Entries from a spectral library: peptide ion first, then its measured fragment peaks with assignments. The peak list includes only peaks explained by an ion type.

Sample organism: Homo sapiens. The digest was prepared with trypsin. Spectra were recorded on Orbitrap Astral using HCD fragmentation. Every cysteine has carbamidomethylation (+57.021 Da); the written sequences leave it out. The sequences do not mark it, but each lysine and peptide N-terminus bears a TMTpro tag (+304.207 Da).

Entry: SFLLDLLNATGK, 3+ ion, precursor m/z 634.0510
1. 120.080,0.05 (immonium F)
2. 186.087,0.04 (internal NA)
3. 201.123,0.02 (internal LD-CO)
4. 228.135,0.03 (internal LN)
5. 229.117,0.10 (internal LD)
6. 342.201,0.03 (internal LLD)
7. 392.246,0.08 (b1)
8. 451.321,0.19 (y1)
9. 508.341,0.26 (y2)
10. 539.314,0.30 (b2)
11. 591.378,0.04 (y3-H2O)
12. 609.388,0.20 (y3)
13. 628.376,0.05 (parent-NH3^3+)
14. 652.402,0.46 (b3)
15. 662.416,0.04 (y4-H2O)
16. 680.425,0.09 (y4)
17. 765.479,0.07 (b4)
18. 794.467,0.09 (y5)
19. 880.511,1.00 (b5)
20. 965.599,0.05 (a6)
21. 993.590,0.17 (b6)
22. 1106.681,0.03 (b7)
Probability correct: 0.99